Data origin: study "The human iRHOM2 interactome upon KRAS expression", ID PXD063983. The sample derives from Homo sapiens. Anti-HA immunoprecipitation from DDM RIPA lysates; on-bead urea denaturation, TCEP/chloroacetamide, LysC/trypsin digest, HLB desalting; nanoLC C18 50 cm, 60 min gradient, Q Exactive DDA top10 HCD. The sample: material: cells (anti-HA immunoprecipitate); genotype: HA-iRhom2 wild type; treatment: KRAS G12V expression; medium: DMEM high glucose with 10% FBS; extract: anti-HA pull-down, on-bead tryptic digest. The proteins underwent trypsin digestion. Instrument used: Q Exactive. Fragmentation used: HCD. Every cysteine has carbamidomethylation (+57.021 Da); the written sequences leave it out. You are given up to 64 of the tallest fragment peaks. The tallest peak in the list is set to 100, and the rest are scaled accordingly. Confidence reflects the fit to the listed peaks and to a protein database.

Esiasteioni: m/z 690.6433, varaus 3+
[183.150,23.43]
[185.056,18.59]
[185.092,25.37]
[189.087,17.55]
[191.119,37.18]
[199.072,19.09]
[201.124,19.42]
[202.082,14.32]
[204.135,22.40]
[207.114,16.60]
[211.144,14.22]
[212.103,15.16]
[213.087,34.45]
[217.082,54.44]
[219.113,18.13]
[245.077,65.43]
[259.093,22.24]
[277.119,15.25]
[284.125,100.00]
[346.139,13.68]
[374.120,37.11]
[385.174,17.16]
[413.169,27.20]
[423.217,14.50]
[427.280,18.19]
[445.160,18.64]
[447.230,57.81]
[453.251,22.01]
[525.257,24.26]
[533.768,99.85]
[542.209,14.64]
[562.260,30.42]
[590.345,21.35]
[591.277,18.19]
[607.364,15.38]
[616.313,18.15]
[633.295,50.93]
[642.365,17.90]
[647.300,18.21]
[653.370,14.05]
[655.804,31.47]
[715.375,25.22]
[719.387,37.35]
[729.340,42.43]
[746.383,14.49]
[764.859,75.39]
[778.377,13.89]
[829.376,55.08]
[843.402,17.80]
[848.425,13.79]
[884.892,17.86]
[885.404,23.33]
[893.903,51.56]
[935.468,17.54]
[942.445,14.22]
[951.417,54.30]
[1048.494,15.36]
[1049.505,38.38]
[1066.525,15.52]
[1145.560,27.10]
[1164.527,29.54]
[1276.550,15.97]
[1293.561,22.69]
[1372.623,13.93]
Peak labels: y4 at 607.364, y8 at 1066.525, y8(2+) at 533.768, y9(2+) +D at 591.277, y10(2+) +E at 655.804, y11(2+) +F at 729.340, y12(2+) +A at 764.859, y13(2+) +E at 829.376, y14(2+) +E at 893.903, y15(2+) +D at 951.417, b3 +[Delta:H(2)C(2)]-AAD at 284.125, b4 +E at 413.169, b5 +E at 542.209, y3-17 at 427.280, y4-17 at 590.345, y5-17 at 719.387, y6-17 at 848.425, y7-17 at 935.468, y8-17 at 1049.505, y8-17(2+) at 525.257, y9-17 at 1164.527, y10-17 at 1293.561, y10-17(2+) at 647.300, y14-18(2+) at 884.892, a4 at 385.174, int. SE-28 at 189.087, int. AF-28 at 191.119, int. SE-18 at 199.072, int. NS at 202.082, int. SE at 217.082, int. AF at 219.113, int. DE at 245.077, int. EE at 259.093, int. FE at 277.119, int. DEE at 374.120, int. ADEE at 445.160
Candidate: [Delta:H(2)C(2)]-AADEEAFEDNSEEYIRR
Match confidence: 0.90
Mods: an acetaldehyde adduct on the N-terminus
Calculated monoisotopic mass: 2068.8974 Da
Precursor error: +5.2 ppm
Bonds covered: 9 of 16
Protein: Exportin-2 (CSE1L, P55060)
Position in protein: 356-372
Precursor neutral mass: 2068.908 Da